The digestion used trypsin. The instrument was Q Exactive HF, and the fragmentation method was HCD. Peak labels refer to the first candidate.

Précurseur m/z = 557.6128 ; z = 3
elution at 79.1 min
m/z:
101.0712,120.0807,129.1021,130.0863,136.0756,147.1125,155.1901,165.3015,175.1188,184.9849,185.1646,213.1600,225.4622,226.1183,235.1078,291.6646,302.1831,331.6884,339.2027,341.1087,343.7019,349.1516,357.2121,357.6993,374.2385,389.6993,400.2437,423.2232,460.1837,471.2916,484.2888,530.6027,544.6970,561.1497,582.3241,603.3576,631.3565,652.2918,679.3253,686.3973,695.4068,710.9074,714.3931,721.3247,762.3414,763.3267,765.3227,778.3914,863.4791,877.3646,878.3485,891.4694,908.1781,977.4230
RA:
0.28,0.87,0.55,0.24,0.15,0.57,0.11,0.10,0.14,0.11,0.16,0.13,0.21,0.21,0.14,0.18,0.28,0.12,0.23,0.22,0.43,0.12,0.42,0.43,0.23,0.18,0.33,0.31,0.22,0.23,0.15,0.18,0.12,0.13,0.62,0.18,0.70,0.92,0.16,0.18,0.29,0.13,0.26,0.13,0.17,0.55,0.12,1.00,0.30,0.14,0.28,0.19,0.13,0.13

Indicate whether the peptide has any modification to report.
Yes. The peptide carries the following: oxidation on M6.

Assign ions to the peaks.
{"y1": 147.1125, "y3": 423.2232, "y6": 652.2918, "b2": 213.1600, "b4": 484.2888, "b5": 631.3565, "b6": 778.3914, "b6²⁺": 389.6993, "b7": 891.4694, "y1-H2O": 129.1021, "y1-NH3": 130.0863, "y7-H2O": 762.3414, "y7-NH3": 763.3267, "y12-NH3²⁺": 721.3247, "b6-CH4SO": 714.3931, "a2": 185.1646, "a5": 603.3576, "a7": 863.4791, "imm(Q)": 101.0712, "imm(F)": 120.0807}

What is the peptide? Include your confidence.
* VIRDFM(ox)IQGGDFEK (99%)

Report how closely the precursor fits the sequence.
Theoretical m/z 557.6117; mass error +1.9 ppm.

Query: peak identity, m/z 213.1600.
m/z 213.1600: b2, the first 2 residues (VI), charge 1+.